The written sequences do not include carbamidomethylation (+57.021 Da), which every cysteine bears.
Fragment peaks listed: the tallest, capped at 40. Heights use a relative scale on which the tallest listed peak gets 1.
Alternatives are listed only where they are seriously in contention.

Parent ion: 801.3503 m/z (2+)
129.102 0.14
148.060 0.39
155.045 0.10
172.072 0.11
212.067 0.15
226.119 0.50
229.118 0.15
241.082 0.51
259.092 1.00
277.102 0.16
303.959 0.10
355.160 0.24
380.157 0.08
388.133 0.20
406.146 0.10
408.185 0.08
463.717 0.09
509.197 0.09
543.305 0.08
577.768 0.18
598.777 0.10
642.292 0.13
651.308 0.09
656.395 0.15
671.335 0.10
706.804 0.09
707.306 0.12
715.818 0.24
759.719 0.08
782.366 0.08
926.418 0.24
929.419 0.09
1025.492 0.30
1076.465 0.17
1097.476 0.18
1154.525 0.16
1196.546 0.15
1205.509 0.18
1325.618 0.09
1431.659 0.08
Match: GNPQEGKQEEVEEE
Posterior probability: 0.99
Formula: C64H100N18O30; Calculated monoisotopic mass: 1600.6853 Da; Precursor mass error: +0.5 ppm; Backbone bonds with an ion: 7 of 13; Taxon: Mus musculus
Fragment ions:
m/z 259.092: y2-H2O
m/z 226.119: PQ internal
m/z 148.060: y1
m/z 355.160: PQE internal
m/z 715.818: y12++
m/z 388.133: y3-H2O
m/z 1205.509: y10
m/z 1097.476: b10
m/z 1076.465: y9
m/z 277.102: y2
m/z 229.118: EV internal
m/z 1196.546: b11
m/z 707.306: y12-NH3++
m/z 172.072: b2
m/z 155.045: b2-NH3
m/z 598.777: b11++
m/z 406.146: y3
m/z 509.197: b5-NH3
m/z 706.804: y12-H2O++
m/z 1325.618: b12
m/z 380.157: b4-NH3

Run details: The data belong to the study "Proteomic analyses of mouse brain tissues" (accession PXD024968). Sample from Mus musculus. Proteolysis: trypsin. Which instrument and fragmentation? Q Exactive HF and HCD.